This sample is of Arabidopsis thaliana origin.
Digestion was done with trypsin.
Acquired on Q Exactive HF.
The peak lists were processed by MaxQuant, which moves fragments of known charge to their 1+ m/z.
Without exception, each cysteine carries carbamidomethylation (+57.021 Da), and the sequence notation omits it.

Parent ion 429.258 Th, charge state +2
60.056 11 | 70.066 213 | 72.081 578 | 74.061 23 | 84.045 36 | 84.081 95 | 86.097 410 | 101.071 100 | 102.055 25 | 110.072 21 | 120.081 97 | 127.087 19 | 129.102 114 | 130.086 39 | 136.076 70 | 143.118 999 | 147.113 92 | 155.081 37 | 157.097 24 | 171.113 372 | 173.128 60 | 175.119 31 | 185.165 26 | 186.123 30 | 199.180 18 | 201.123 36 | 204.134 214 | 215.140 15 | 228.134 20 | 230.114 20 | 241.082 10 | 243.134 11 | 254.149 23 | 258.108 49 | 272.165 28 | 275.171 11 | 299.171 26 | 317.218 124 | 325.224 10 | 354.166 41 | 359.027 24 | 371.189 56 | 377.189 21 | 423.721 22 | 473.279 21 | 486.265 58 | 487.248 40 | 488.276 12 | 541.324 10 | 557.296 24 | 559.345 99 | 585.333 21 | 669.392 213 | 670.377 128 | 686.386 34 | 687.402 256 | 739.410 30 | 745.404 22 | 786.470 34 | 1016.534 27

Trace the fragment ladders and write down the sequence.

The precursor sits at m/z 429.258 with charge 2+, so the neutral mass is 856.501 Da.

y ladder (C-terminus first), start = water + proton (19.018):
y1 147.113: +128.095 = K
y2 204.134: +57.021 = G
y3 317.218: +113.084 = L/I
y5 559.345: +242.127 = perhaps E + L/I, or K + N (order unknown)
y6 687.402: +128.057 = Q
y7 786.470: +99.068 = V
The whole peptide (MH+) lies 71.04 above the last y ion, matching A

For the b series, read from the N-terminus and start from a proton (1.007):
b2 171.113: +170.106 = perhaps A + V, or G + L/I (order unknown)
b3 299.171: +128.058 = Q

Together the steps give AVQ[242.127 Da]LGK, with each open stretch written as its mass. L stands for leucine or isoleucine, which have the same mass.

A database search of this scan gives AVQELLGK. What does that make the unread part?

242.127 = EL (calculated 242.127)
Peptide mass: 856.502 Da (calculated).

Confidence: secure
Fragment ions: imm V at 72.081, imm E-H2O at 84.045, imm K-NH3 at 84.081, imm L/I at 86.097, imm Q at 101.071, imm E at 102.055, y1-H2O at 129.102, y1-NH3 at 130.086, a2 at 143.118, y1 at 147.113, b2 at 171.113, y2-H2O at 186.123, y2 at 204.134, internal-EL-CO at 215.140, internal-VQ at 228.134, internal-QE-CO at 230.114, internal-EL at 243.134, internal-QE at 258.108, b3 at 299.171, y3 at 317.218, internal-QEL at 371.189, y5 at 559.345, y6-H2O at 669.392, y6-NH3 at 670.377, y6 at 687.402, y7 at 786.470